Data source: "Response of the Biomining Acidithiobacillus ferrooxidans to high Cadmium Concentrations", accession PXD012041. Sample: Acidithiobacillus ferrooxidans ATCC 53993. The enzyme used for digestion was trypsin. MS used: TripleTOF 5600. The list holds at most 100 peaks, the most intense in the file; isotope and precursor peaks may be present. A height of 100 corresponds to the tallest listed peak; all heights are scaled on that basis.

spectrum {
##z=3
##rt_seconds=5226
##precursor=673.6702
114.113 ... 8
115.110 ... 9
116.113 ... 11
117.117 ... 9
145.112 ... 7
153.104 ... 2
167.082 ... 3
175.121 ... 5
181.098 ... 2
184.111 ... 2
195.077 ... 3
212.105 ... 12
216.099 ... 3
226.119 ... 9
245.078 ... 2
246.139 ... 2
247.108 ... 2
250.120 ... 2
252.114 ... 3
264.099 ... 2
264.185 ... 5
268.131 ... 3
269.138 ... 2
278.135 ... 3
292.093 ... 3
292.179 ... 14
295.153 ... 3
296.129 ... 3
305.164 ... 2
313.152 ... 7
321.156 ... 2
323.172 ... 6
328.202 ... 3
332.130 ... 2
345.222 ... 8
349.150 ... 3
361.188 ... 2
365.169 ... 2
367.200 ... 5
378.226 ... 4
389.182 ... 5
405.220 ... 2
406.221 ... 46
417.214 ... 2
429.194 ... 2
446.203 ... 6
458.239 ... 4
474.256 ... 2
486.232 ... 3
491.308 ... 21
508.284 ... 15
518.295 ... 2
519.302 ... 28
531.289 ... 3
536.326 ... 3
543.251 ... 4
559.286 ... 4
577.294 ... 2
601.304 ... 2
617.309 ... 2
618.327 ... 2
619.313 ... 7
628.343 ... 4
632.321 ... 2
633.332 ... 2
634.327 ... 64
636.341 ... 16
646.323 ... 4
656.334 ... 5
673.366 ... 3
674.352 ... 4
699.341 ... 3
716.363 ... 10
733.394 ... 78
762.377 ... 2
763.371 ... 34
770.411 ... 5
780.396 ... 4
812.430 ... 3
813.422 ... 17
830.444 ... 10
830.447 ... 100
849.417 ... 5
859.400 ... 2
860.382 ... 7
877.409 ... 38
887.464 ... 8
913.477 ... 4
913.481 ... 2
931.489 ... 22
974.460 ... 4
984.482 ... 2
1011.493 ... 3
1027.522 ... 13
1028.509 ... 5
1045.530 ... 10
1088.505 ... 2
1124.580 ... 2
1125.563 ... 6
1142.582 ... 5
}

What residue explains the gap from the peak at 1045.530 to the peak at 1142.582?
That is a gap of 97.052, so it matches proline (P) (residue mass 97.053).

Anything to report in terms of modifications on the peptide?
Yes. Reportable: an iTRAQ 4-plex tag on the N-terminus.

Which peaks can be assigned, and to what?
- 114.113: reporter
- 115.110: reporter
- 116.113: reporter
- 117.117: reporter
- 175.121: y1
- 226.119: int. PQ
- 264.185: a1
- 292.179: b1
- 345.222: y3
- 349.150: int. QYG
- 367.200: y6^2
- 378.226: a2
- 389.182: int. PQY
- 406.221: b2
- 446.203: int. PQYG
- 486.232: int. PPQY
- 491.308: a3
- 508.284: y4
- 519.302: b3
- 543.251: int. PPQYG
- 559.286: int. PQYGI
- 617.309: b4-NH3
- 619.313: y5-NH3
- 634.327: b4
- 636.341: y5
- 656.334: int. PPQYGI
- 716.363: y6-NH3
- 733.394: y6
- 763.371: b5
- 813.422: y7-NH3
- 830.447: y7
- 849.417: a6
- 859.400: b6-H2O
- 860.382: b6-NH3
- 877.409: b6
- 913.481: y8-H2O
- 931.489: y8
- 974.460: b7
- 1027.522: y9-H2O
- 1028.509: y9-NH3
- 1045.530: y9
- 1088.505: b8
- 1124.580: y10-H2O
- 1125.563: y10-NH3
- 1142.582: y10

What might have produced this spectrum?
(itraq4)-FNIDENPNTPPQYGIR
Posterior probability: 99%